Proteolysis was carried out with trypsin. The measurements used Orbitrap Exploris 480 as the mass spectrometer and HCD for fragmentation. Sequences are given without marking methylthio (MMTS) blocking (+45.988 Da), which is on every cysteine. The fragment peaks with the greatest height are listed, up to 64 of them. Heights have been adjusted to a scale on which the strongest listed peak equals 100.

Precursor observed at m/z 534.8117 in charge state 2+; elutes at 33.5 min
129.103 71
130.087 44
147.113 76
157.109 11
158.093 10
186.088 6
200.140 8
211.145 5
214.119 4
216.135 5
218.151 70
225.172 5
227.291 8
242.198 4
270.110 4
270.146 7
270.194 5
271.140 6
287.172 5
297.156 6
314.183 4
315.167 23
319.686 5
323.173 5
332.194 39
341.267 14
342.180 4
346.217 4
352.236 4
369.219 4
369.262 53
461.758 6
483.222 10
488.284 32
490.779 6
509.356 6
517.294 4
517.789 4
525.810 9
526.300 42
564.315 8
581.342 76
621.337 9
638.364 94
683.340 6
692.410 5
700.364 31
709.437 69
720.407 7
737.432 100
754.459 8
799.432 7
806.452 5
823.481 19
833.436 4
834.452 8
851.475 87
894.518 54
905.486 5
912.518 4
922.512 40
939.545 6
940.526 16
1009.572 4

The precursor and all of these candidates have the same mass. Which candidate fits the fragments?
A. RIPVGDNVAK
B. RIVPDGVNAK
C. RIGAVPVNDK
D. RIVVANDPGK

B - RIVPDGVNAK.

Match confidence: 0.99
Peak annotations: 147.113 [y1+], 218.151 [y2+], 332.194 [y3+], 488.284 [y5+], 700.364 [y7+], 799.432 [y8+], 912.518 [y9+], 270.194 [b2+], 369.262 [b3+], 581.342 [b5+], 638.364 [b6+], 319.686 [b6++], 737.432 [b7+], 369.219 [b7++], 851.475 [b8+], 922.512 [b9+], 461.758 [b9++], 129.103 [y1-H2O+], 130.087 [y1-NH3+], 200.140 [y2-H2O+], 314.183 [y3-H2O+], 315.167 [y3-NH3+], 683.340 [y7-NH3+], 352.236 [b3-NH3+], 564.315 [b5-NH3+], 621.337 [b6-NH3+], 720.407 [b7-NH3+], 834.452 [b8-NH3+], 905.486 [b9-NH3+], 242.198 [a2+], 341.267 [a3+], 709.437 [a7+], 823.481 [a8+], 894.518 [a9+], 525.810 [parent-H2O++], 526.300 [parent-NH3++], 158.093 [internal NA-CO], 186.088 [internal NA], 214.119 [internal VN], 270.110 [internal PDG], 271.140 [internal GVN], 342.180 [internal GVNA], 483.222 [internal PDGVN]